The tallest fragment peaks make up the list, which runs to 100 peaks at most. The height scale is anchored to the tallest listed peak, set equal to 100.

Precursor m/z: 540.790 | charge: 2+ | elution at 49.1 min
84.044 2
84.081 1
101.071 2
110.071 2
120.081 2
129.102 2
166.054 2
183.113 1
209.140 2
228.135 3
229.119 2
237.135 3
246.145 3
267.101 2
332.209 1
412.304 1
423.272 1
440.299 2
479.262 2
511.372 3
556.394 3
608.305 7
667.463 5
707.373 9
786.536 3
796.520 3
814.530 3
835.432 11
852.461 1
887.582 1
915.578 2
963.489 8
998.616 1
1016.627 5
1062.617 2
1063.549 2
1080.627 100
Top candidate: HVLEEVQQV, probability 0.99
Mods: none; Formula: C47H77N13O16; Monoisotopic mass: 1079.5611 Da; Share of listed intensity explained: 28%; Bond coverage: 6 of 8; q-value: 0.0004; Stretches of unproven order: H1-V2, L3-E4
Annotation: {"84.044": "immonium E-H2O", "101.071": "immonium Q", "110.071": "immonium H", "209.140": "a2+", "228.135": "y2-H2O+", "229.119": "y2-NH3+", "237.135": "b2+", "246.145": "y2+", "332.209": "b3-H2O+", "479.262": "b4+", "608.305": "b5+", "707.373": "b6+", "835.432": "b7+", "963.489": "b8+"}
Probably mixed in: RLAVVKFTM[Oxidation], charge 2, m/z 540.82; its peaks: y1+ 166.054, y2+ 267.101, b4+ 440.299, b6+ 667.463, b7+ 814.530, b8+ 915.578

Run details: The origin of the sample is Homo sapiens. Sample conditions: run type: fraction series; strain: SK-N-MC expressing HLA-A*02:01; material: cells; health: Ewing sarcoma; treatment: untreated; extract: HLA class I peptides (bb7.2 immunoprecipitation); fraction: 5. Peptides analyzed as is, no protease digest. Measured on Orbitrap Fusion.